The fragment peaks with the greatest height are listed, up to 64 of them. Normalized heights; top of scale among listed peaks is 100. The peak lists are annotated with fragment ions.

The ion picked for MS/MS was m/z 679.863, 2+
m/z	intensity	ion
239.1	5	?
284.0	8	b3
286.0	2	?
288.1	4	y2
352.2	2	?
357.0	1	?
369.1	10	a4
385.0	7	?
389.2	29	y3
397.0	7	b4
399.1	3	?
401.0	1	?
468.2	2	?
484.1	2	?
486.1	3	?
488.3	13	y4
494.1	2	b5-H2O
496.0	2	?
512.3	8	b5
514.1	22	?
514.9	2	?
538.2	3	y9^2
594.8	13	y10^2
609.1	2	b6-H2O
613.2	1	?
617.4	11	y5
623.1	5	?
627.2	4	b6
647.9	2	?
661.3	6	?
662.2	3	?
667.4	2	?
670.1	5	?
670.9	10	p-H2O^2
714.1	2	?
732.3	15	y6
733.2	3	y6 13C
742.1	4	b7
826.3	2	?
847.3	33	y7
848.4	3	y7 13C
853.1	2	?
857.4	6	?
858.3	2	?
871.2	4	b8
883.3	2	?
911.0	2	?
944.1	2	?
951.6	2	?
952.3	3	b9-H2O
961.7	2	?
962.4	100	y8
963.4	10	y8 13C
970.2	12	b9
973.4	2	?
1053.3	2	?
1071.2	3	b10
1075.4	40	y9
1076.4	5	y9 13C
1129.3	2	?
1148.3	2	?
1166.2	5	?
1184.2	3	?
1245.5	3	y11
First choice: LGLLDDDEVTIR (99%)
Chemical formula: C58H99N15O22
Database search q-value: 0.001
From protein: Riboflavin kinase (ribK, Q9HNF4)
Position in protein: 219-230
Protein's organism: Halobacterium salinarum
Neutral mass: 1357.711 Da
Order not fixed by the main ion series: I11-R12

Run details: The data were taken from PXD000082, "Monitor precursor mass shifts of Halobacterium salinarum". Species in the dataset: Halobacterium salinarum and Homo sapiens. The study monitors systematic precursor mass shifts in high-resolution LC-MS/MS proteomics data, using tryptic digests of Halobacterium salinarum NRC-1 lysates, including a gas vesicle-depleted lysate, and human lung adenocarcinoma cell line lysates. This run is a gas vesicle-depleted lysate of H. salinarum NRC-1. Sample conditions: strain: NRC-1; material: gas vesicle-depleted cell lysate; medium: complex Halobacterium medium with trace metals (CM+). The proteins underwent trypsin digestion. Spectra were recorded on LTQ Orbitrap using CID fragmentation. Expect fragment mass errors of up to 0.5 m/z.